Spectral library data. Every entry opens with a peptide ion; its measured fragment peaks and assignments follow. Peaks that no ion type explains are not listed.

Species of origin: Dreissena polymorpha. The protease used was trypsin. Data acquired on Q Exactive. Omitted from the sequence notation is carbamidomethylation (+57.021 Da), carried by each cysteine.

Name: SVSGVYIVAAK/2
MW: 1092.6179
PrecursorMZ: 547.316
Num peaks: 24
84.0813 10 Imm-K-NH3
86.0969 23 Imm-L/I
129.1024 15 y1-H2O
130.0862 5 y1-NH3
136.0758 15 Imm-Y
147.1129 11 y1
159.1127 100 a2
187.1075 23 b2
201.1237 4 y2-NH3
218.1485 4 y2
244.1290 6 internal VSG
249.1590 2 internal YI-CO
277.1534 5 internal YI
289.1865 9 y3
313.1511 2 b4-H2O
320.1607 2 internal GVY
376.2229 3 internal VYI
388.2551 10 y4
402.2382 1 y8-NH3++
407.1921 7 internal SGVY
501.3370 5 y5
664.4028 13 y6
820.4891 5 y8
907.5240 20 y9
How sure: near certain, 99%

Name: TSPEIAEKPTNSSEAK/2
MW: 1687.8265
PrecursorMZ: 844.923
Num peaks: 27
129.1021 53 y1-H2O
130.0865 8 y1-NH3
147.1127 18 y1
161.0922 6 a2
199.1075 18 internal PT
218.1495 26 y2
227.1021 100 internal PE
268.1287 6 b3-H2O
314.1318 7 internal SPE
340.1853 33 internal PEI
397.1689 6 b4-H2O
411.2239 7 internal PEIA
415.1816 10 b4
528.2665 8 b5
540.2635 8 internal PEIAE
581.2907 6 y11++
637.8318 8 y12++
668.3569 7 internal PEIAEK
750.8785 77 y14++
794.3956 5 y15++
815.3872 7 y8-H2O
833.4020 93 y8
961.4949 31 y9
1073.5170 6 y10-NH3
1090.5376 24 y10
1161.5703 61 y11
1274.6505 15 y12
How sure: near certain, 99%

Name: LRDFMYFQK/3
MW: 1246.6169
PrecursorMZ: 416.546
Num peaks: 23
101.0714 18 Imm-Q
104.0532 54 Imm-M
120.0810 100 Imm-F
129.1023 38 y1-H2O
130.0866 15 y1-NH3
136.0757 92 Imm-Y
147.1127 32 y1
253.1687 13 b2-NH3
257.1602 19 y2-H2O
258.1442 38 y2-NH3
270.1925 8 b2
275.1720 17 y2
276.1346 22 internal FQ
283.1439 22 internal YF-CO
311.1382 11 internal YF
368.1921 3 b3-NH3
385.2191 61 b3
422.2404 27 y3
504.2924 37 a4
532.2884 53 b4
585.3034 23 y4
635.3333 23 a5
663.3268 21 b5
How sure: near certain, 99%